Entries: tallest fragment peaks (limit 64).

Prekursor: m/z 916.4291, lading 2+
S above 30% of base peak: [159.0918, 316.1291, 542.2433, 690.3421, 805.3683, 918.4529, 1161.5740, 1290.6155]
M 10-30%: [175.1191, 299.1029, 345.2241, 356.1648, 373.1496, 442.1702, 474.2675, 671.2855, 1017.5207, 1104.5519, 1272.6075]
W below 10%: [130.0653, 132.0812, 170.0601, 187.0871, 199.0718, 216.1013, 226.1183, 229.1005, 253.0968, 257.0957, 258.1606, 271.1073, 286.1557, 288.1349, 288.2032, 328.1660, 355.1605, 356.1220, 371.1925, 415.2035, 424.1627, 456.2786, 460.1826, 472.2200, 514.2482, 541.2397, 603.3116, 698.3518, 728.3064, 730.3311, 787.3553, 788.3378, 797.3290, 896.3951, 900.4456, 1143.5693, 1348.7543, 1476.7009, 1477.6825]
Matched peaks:
ion	m/z
y1 +R	175.1191
y2 +I	288.2032
y3 +G	345.2241
y4 +E	474.2675
y5 +E	603.3116
y6 +S	690.3421
y7 +D	805.3683
y8 +L	918.4529
y9 +V	1017.5207
y10 +S	1104.5519
y11 +G	1161.5740
y12 +E	1290.6155
y13 +W	1476.7009
b2 +C[Pyro-carbamidomethyl]L	257.0957
b3 +V	356.1648
b4 +W	542.2433
b5 +E	671.2855
b6 +G	728.3064
y7-18	787.3553
y7-17	788.3378
y8-18	900.4456
y11-18	1143.5693
y12-18	1272.6075
b7-18	797.3290
b8-18	896.3951
a2	229.1005
a3	328.1660
a4	514.2482
int(VW-28)	258.1606
int(VW)	286.1557
int(WE-28)	288.1349
int(WE)	316.1291
int(WEG)	373.1496
int(WEGS)	460.1826
int(VWEG)	472.2200
W immonium	159.0918
Best match: C[Pyro-carbamidomethyl]LVWEGSVLDSEEGIR
Posterior probability: 0.75
Precursor neutral mass: 1830.844 Da

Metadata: Source species: Verticillium dahliae JR2. Sample details: strain: JR2; material: mycelium; medium: simulated xylem medium; time: 2 days; extract: GFP pull-down eluate. Cleavage enzyme: trypsin. Instrument = Q Exactive HF. Charge deconvolution was applied to those fragments whose charge was readable.